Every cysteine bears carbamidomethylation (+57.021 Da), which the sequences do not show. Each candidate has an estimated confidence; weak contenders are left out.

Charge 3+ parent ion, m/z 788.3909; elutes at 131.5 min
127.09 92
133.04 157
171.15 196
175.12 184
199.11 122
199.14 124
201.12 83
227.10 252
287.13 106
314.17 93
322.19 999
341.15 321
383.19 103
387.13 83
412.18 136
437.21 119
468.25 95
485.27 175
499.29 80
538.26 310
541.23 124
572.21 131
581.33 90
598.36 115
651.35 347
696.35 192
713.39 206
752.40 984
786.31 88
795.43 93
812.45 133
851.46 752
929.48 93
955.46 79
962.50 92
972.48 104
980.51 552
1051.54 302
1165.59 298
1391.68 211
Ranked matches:
* VVDK[Carbamyl]IDVCPENAEVTLTDFR (strong, 90%)
Molecular formula: C101H163N27O36S; Monoisotopic mass: 2362.1475 Da; Precursor mass error: +1.4 ppm; Matched intensity: 92%; Protein match: Cartilage oligomeric matrix protein (COMP, P49747); Organism: Homo sapiens; Observed mass: 2362.151 Da
Peak annotations:
* 133.04 = imm(C(cam))
* 171.15 = a2
* 175.12 = y1
* 199.11 = internal PE-28
* 199.14 = b2
* 201.12 = internal VT
* 227.10 = internal PE
* 287.13 = internal DK[Carbamyl]
* 314.17 = b3
* 322.19 = y2
* 341.15 = internal PEN
* 387.13 = internal CPE
* 412.18 = internal PENA
* 437.21 = y3
* 468.25 = b4-17
* 485.27 = b4
* 499.29 = internal VDK[Carbamyl]I
* 538.26 = y4
* 541.23 = internal PENAE
* 581.33 = b5-17
* 598.36 = b5
* 651.35 = y5
* 713.39 = b6
* 752.40 = y6
* 795.43 = b7-17
* 812.45 = b7
* 851.46 = y7
* 955.46 = b8-17
* 962.50 = y8-18
* 972.48 = b8
* 980.51 = y8
* 1051.54 = y9
* 1165.59 = y10
* 1391.68 = y12

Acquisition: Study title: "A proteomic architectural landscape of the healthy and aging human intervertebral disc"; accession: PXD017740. The sample was sourced from Homo sapiens. The sample: material: intervertebral disc; extract: 4M guanidine hydrochloride extract, tryptic peptides; fraction: high pH reversed-phase fraction 2. The proteins had been digested by trypsin. The fragmentation method was HCD, and the measurements were made on Orbitrap Fusion Lumos.